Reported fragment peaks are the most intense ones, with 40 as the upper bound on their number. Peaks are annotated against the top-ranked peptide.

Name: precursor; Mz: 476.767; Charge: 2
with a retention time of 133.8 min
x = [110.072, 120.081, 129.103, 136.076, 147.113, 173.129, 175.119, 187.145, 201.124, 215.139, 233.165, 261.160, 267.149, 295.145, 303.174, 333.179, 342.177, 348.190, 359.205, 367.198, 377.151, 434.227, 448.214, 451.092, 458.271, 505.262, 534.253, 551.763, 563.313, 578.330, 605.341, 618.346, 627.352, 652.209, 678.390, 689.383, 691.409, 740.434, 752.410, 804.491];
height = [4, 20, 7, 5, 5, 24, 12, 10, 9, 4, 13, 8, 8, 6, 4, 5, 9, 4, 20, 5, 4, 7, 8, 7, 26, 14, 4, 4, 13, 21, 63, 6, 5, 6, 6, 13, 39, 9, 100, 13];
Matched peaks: 175.119 y1+ +R, 359.205 y3+ +PS, 458.271 y4+ +V, 605.341 y5+ +F, 303.174 y5++, 752.410 y6+ +F, 201.124 b2+ +SL, 348.190 b3+ +F, 342.177 y3-NH3+, 173.129 a2+, 233.165 LF-CO internal, 261.160 LF internal, 267.149 FF-CO internal, 295.145 FF internal, 120.081 immonium F
Candidate: SLFFVPSR (high)
Mods: none
Chemical formula: C46H69N11O11
Matched intensity: 59%
Bond coverage: 5 of 7
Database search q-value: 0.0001
Protein: CRAL/TRIO domain protein (BN1205_089140, A0A125YTM5)
Position in protein: 240-247
Species: Toxoplasma gondii
Measured neutral mass: 951.519 Da
Residues whose order the peaks leave open: S1-L2, P6-S7

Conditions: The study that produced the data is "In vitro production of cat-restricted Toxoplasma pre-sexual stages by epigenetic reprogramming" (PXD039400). Species in the dataset: Homo sapiens and Toxoplasma gondii RH. The protease here was trypsin. Measured on Q Exactive HF.